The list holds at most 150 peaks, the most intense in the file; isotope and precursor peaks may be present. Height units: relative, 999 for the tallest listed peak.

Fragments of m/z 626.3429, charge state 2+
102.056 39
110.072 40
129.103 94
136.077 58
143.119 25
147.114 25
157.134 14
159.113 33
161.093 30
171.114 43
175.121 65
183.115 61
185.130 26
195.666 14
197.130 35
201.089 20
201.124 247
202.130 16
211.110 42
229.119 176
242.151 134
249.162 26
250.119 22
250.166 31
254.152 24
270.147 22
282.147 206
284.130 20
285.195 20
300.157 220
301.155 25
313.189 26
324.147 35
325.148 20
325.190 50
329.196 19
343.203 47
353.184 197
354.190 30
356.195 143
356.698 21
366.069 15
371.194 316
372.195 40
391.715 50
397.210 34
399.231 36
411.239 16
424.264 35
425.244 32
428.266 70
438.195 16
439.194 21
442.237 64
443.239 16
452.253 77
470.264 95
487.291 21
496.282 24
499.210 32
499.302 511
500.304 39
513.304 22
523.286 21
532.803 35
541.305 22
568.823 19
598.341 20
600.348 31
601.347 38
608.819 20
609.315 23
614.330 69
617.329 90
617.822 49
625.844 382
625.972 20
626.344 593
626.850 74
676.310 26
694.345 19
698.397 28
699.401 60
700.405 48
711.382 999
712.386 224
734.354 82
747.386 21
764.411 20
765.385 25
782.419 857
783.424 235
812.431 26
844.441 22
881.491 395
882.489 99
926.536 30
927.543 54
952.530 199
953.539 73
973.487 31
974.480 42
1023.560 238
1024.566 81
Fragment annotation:
175.12	y1 +R
428.27	y4 +PVG
499.30	y5 +A
614.33	y6 +D
711.38	y7 +P
356.20	y7^2
782.42	y8 +A
391.72	y8^2
881.49	y9 +V
952.53	y10 +A
1023.56	y11 +A
229.12	b2 +EV
300.16	b3 +A
371.19	b4 +A
470.26	b5 +V
541.31	b6 +A
411.24	y4-NH3
764.41	y8-H2O
211.11	b2-H2O
282.15	b3-H2O
353.18	b4-H2O
452.25	b5-H2O
523.29	b6-H2O
102.06	a1
201.12	a2
343.20	a4
513.30	a6
626.34	precursor^2
143.12	int(VA-CO)
171.11	int(VA)
197.13	int(PV)
242.15	int(VAA)
254.15	int(PVG)
313.19	int(AAVA)
325.19	int(APVG)
202.13	a2 M+1
354.19	b4-H2O M+1
356.70	y7^2 M+1
372.20	b4 M+1
500.30	y5 M+1
626.85	precursor^2 M+1
712.39	y7 M+1
783.42	y8 M+1
882.49	y9 M+1
953.54	y10 M+1
1024.57	y11 M+1
Hits:
1. EVAAVAPDAPVGR	confident
PTMs: none | Precursor mass error: +7.5 ppm | Matched intensity: 76% | Protein match: Lactate utilization protein (C3Y92_12615, A0A4V0YQZ5) | Residues: 425-437 | Observed mass: 1250.671 Da | Order taken from the database: E1-V2, P10-G12

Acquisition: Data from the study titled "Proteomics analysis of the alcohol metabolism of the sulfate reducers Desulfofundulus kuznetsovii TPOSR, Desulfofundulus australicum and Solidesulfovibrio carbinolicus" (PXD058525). Mid-exponential cells pelleted, sonicated, reduced (DTT), urea-denatured, acrylamide-alkylated, protein aggregation capture on magnetic beads, on-bead trypsin digestion, C8 cleanup; label-free nLC-MS/MS on Orbitrap Exploris 480. Enzyme: trypsin. Run on Orbitrap Exploris 480, fragmented with HCD.